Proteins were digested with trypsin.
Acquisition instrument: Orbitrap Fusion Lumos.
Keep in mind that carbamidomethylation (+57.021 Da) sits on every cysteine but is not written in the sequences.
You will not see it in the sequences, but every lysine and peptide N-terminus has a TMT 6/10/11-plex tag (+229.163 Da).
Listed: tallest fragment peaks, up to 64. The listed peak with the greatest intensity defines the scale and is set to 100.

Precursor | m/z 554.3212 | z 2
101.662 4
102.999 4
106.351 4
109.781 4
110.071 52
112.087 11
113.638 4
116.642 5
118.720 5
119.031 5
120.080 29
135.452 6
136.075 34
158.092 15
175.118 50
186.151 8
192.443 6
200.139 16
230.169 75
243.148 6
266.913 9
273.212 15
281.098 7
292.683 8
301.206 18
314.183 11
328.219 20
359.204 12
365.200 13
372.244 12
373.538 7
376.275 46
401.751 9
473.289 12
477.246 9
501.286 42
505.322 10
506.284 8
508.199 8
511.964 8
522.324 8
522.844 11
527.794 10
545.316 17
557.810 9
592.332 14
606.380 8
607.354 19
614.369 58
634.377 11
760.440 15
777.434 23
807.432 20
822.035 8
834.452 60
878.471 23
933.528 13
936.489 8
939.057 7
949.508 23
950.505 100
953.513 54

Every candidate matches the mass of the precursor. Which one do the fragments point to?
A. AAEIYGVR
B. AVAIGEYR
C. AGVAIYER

Which one? A, AAEIYGVR. Matched ions (b and y): 10 for A, 4 for B and 4 for C.

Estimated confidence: firm
Peak labels: R-NH3 immonium at 112.087; Y immonium at 136.075; y1-NH3 at 158.092; y1 at 175.118; cleaved tag at 230.169; a1 at 273.212; b1 at 301.206; y3-NH3 at 314.183; b2 at 372.244; a3 at 473.289; y4-NH3 at 477.246; b3 at 501.286; precursor-H2O(2+) at 545.316; y5 at 607.354; b4 at 614.369; b5 at 777.434; y7 at 807.432; b6 at 834.452; b7 at 933.528